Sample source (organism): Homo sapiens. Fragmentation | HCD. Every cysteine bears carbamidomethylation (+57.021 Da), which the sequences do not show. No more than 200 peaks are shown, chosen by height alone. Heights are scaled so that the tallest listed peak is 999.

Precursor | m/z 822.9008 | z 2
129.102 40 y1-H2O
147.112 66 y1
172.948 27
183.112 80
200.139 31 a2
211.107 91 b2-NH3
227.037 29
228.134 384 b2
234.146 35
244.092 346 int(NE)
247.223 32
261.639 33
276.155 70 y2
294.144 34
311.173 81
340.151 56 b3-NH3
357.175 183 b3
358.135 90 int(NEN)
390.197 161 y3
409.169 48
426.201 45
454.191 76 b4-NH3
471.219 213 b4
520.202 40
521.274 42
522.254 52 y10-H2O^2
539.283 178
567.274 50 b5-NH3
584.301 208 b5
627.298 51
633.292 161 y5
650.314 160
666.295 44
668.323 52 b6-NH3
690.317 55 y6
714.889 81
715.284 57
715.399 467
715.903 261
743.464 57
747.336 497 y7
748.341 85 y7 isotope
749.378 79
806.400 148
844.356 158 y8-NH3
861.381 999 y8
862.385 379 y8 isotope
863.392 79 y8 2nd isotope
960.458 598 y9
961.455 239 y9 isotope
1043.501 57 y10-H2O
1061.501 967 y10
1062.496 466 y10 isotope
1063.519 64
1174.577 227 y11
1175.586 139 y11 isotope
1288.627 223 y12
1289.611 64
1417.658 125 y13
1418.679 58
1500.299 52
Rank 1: LNENLTVNGGGWNEK 99%
PTMs: none
Theoretical neutral mass: 1643.7903 Da
Precursor mass error: -2.0 ppm
Explained intensity: 76%
Precursor neutral mass: 1643.787 Da
Order taken from the database: L1-N2, G11-W12